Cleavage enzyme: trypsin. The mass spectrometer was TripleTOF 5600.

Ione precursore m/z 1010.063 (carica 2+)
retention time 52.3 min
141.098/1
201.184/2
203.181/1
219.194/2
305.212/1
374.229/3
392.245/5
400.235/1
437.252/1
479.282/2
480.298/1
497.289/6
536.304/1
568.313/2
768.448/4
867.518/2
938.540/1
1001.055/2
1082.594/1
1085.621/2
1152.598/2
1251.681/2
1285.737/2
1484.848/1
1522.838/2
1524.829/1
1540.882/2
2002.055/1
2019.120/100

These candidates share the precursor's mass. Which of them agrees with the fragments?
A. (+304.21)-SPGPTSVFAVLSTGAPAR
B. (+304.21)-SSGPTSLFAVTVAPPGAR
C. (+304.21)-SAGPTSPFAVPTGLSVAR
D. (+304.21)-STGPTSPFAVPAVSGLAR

Best fit: B

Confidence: 0.99
Assignments: 392.25 = b1, 400.24 = y4, 479.28 = b2, 497.29 = y5, 536.30 = b3, 568.31 = y6, 768.45 = y8, 867.52 = y9, 938.54 = y10, 1001.06 = prec-H2O++, 1085.62 = y11, 1152.60 = b9, 1251.68 = b10, 1285.74 = y13, 1522.84 = b13, 1540.88 = y16